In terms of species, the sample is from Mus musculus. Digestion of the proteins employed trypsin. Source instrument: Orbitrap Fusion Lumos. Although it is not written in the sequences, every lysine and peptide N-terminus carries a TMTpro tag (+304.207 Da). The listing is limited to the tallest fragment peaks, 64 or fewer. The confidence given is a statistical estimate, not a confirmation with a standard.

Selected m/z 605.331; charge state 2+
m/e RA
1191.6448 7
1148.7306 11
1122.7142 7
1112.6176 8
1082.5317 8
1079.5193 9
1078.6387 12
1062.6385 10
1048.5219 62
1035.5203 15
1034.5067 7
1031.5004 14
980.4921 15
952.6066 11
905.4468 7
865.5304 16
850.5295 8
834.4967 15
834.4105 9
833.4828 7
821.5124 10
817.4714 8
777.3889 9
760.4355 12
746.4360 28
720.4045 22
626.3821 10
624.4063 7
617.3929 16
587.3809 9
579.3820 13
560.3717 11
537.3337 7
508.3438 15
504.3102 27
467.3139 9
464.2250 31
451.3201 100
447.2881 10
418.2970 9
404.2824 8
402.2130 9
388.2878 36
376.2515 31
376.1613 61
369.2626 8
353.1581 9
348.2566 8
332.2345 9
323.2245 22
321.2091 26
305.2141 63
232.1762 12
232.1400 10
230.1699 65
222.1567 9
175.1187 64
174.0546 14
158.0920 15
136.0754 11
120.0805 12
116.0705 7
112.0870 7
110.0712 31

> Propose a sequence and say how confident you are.
AQLEAW(+31.99)R - 0.90

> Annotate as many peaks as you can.
175.12 is y1 | 464.23 is y3 | 834.41 is y6 | 376.25 is b1 | 504.31 is b2 | 617.39 is b3 | 746.44 is b4 | 817.47 is b5 | 158.09 is y1-NH3 | 376.16 is y2-NH3 | 348.26 is a1 | 112.09 is imm R-NH3 | 305.21 is whole tag

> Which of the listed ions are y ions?
y1, y3 and y6.

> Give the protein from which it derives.
TRIO and F-actin-binding protein (Triobp, Q99KW3), residues 1727 to 1733.

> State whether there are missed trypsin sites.
No missed cleavages.